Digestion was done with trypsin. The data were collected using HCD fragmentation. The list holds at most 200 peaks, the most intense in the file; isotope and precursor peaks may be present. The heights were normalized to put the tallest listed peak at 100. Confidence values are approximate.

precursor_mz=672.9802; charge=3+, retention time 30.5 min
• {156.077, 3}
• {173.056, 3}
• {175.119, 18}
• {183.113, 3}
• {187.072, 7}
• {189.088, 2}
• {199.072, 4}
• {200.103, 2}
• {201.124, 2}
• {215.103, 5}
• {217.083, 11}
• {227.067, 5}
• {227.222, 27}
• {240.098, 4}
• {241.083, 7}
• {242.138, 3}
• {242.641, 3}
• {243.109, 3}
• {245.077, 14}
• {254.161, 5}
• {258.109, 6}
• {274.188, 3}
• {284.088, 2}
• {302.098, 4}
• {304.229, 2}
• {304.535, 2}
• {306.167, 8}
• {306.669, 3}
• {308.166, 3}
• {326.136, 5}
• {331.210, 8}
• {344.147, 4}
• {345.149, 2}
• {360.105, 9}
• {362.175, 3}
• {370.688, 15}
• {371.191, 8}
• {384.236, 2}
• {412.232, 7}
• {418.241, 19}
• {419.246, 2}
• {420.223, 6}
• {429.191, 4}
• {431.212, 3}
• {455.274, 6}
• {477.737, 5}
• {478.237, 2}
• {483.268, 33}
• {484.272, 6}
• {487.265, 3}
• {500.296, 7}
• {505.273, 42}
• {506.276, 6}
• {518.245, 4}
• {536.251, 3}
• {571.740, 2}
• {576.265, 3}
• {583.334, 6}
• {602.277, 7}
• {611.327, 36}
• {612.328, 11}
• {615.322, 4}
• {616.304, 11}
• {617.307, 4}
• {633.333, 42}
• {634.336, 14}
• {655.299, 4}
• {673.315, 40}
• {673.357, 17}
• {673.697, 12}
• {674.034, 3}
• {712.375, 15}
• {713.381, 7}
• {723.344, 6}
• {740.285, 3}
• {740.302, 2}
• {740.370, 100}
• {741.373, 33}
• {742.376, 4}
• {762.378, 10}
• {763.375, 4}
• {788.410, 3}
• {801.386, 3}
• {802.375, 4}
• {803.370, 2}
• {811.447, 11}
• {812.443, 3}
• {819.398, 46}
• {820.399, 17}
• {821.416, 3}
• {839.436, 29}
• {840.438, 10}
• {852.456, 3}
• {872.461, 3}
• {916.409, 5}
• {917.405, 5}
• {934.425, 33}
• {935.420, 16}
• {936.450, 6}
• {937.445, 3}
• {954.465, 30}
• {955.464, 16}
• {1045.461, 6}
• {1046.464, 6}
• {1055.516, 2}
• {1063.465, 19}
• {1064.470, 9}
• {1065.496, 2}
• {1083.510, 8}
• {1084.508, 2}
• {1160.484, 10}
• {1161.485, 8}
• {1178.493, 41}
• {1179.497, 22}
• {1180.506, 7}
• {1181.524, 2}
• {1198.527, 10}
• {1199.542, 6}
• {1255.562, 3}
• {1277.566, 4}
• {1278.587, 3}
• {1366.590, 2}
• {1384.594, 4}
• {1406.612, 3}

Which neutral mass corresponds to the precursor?
In daltons, 2015.919, from (m/z − 1.00728) × 3.

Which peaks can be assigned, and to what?
mz,ion
175.119,y1
274.188,y2
331.210,y3
418.241,y4
505.273,y5
633.333,y6
762.378,y7
819.398,y8
934.425,y9
1063.465,y10
1178.493,y11
1277.566,y12
1406.612,y13
254.161,b2
412.232,b4
483.268,b5
242.138,b5++
611.327,b6
306.167,b6++
740.370,b7
370.688,b7++
839.436,b8
420.223,b8++
954.465,b9
477.737,b9++
1083.510,b10
1198.527,b11
1255.562,b12
1384.594,b13
487.265,y5-H2O
615.322,y6-H2O
616.304,y6-NH3
308.166,y6-H2O++
801.386,y8-H2O
802.375,y8-NH3
916.409,y9-H2O
917.405,y9-NH3
1045.461,y10-H2O
1160.484,y11-H2O
723.344,b7-NH3
362.175,b7-NH3++
936.450,b9-H2O
1065.496,b10-H2O
1366.590,b13-H2O
384.236,a4
455.274,a5
583.334,a6
712.375,a7
811.447,a8
1055.516,a10
173.056,DG internal
187.072,GE internal
200.103,AQ internal
215.103,VD internal
217.083,DE-CO internal
227.067,DE-H2O internal
240.098,QE-H2O internal
245.077,DE internal
258.109,QE internal
284.088,EDG-H2O internal
302.098,EDG internal
326.136,EVD-H2O internal
344.147,EVD internal
360.105,DED internal
306.669,b6++ M+1
345.149,EVD internal M+1
371.191,b7++ M+1
419.246,y4 M+1
478.237,b9++ M+1
484.272,b5 M+1
506.276,y5 M+1
612.328,b6 M+1
617.307,y6-NH3 M+1
634.336,y6 M+1
713.381,a7 M+1
741.373,b7 M+1
742.376,b7 M+2
763.375,y7 M+1
812.443,a8 M+1
820.399,y8 M+1
840.438,b8 M+1
937.445,b9-H2O M+1
955.464,b9 M+1
1046.464,y10-H2O M+1
1064.470,y10 M+1
1084.508,b10 M+1
1161.485,y11-H2O M+1
1179.497,y11 M+1
1180.506,y11 M+2

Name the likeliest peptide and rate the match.
RPSAAQEVDEDGEQSSGVR (99%)

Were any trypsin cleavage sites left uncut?
It has none.